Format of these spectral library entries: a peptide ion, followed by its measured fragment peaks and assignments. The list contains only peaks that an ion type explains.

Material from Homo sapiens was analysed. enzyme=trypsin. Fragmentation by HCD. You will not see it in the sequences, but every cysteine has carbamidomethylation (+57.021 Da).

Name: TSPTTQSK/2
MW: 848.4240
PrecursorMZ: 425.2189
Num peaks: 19
60.045 10 S immonium
70.066 87 P immonium
74.061 20 a1
84.045 23 Q-NH3 immonium
84.082 67 K-NH3 immonium
101.072 16 Q immonium
129.103 55 y1-H2O
130.087 23 y1-NH3
147.113 59 y1
161.093 58 a2
189.088 43 b2
234.145 7 y2
331.180 100 y6 2+
345.180 7 y3-NH3
428.215 8 int(PTTQ)
446.227 11 y4-NH3
463.255 22 y4
564.299 26 y5
661.354 26 y6
Probability correct: 99%

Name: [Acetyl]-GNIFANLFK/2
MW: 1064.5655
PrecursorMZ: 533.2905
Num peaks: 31
84.082 10 K-NH3 immonium
86.097 100 L/I immonium
87.056 34 N immonium
100.040 46 b1
120.081 20 F immonium
129.103 10 y1-H2O
130.087 6 y1-NH3
147.113 17 y1
186.088 8 a2
200.140 14 int(NI-CO)
214.083 66 b2
219.113 4 int(FA)
228.135 6 int(NI)
261.161 3 y4 2+
276.171 3 y2-H2O
294.183 24 y2
299.172 46 a3
310.140 3 b3-NH3
327.168 18 b3
333.155 24 int(FAN)
375.204 3 int(NIF)
407.266 8 y3
418.245 11 y7-NH3 2+
457.210 3 b4-NH3
474.238 3 b4
504.284 4 y4-NH3
521.312 10 y4
575.315 3 y5-NH3
592.347 32 y5
739.416 52 y6
852.498 3 y7
Probability correct: 99%

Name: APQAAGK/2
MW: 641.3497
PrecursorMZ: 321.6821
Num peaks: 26
70.066 61 P immonium
84.045 7 Q-NH3 immonium
84.082 21 K-NH3 immonium
101.072 10 Q immonium
129.103 19 y1-H2O
130.087 9 y1-NH3
141.103 22 a2
147.113 12 y1
169.098 10 b2
186.124 5 y2-H2O
198.124 5 int(PQ-CO)
200.104 2 int(QA)
204.135 11 y2
226.119 16 int(PQ)
271.142 2 int(QAA)
275.173 10 y3
277.651 16 y6-NH3 2+
286.164 100 y6 2+
297.156 6 b3
328.163 2 int(QAAG)
346.210 21 y4
368.195 4 b4
425.213 2 int(PQAAG)
457.243 16 y5-NH3
474.268 14 y5
571.322 10 y6
Probability correct: 99%